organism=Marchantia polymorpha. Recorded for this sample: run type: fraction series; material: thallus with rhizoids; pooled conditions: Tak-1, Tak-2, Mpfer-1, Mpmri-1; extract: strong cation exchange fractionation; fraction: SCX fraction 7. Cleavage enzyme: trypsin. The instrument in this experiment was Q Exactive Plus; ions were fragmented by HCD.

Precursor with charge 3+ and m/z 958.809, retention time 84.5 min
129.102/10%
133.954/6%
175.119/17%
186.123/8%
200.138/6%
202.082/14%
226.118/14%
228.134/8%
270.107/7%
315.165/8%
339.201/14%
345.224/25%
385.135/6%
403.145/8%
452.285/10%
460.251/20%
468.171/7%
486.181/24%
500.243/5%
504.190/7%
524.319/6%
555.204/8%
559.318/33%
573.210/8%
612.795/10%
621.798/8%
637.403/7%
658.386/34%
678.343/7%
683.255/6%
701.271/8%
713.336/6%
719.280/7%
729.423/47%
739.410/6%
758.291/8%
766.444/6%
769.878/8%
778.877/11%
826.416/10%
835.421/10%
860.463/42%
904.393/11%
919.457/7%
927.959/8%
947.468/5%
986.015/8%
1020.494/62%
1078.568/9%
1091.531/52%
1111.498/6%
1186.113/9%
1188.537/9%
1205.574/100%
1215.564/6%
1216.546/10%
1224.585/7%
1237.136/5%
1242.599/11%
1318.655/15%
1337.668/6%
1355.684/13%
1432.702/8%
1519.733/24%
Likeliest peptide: EGTDTSQGKPQLISNINAC[Carbamidomethyl]MAVVDAVR [firm, 99%]
Formula: C118H200N36O43S2; Calculated monoisotopic mass: 2873.4011 Da; Cleavages seen: 18 of 26; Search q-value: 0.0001; Observed mass: 2873.405 Da; Residues the ladder does not order: E1-D4, S6-Q7, G8-K9, P10-L12, A25-V26
Fragment ions:
1205.574 y11+
1020.494 y9+
1091.531 y10+
729.423 y7+
860.463 y8+
658.386 y6+
559.318 y5+
345.224 y3+
1519.733 y14+
486.181 b5-H2O+
460.251 y4+
175.119 y1+
1318.655 y12+
339.201 internal-PQL
226.118 internal-PQ
202.082 internal-SN
1355.684 b13+
778.877 b15++
904.393 b9+
1242.599 b12+
612.795 b12-H2O++
452.285 internal-PQLI
835.421 b16++
826.416 b16-H2O++
1188.537 y11-NH3+
1186.113 y22++
1078.568 y20++
927.959 b18++
1432.702 y13+
758.291 b8-H2O+
315.165 internal-ISN
769.878 b15-H2O++
403.145 b4+
186.123 internal-GK
621.798 b12++
701.271 b7-H2O+
573.210 b6-H2O+
986.015 y18++
228.134 internal-NI
270.107 b3-H2O+
504.190 b5+
678.343 b13++
1224.585 b12-H2O+
719.280 b7+
1111.498 b11-H2O+
200.138 internal-NI-CO
385.135 b4-H2O+
1337.668 b13-H2O+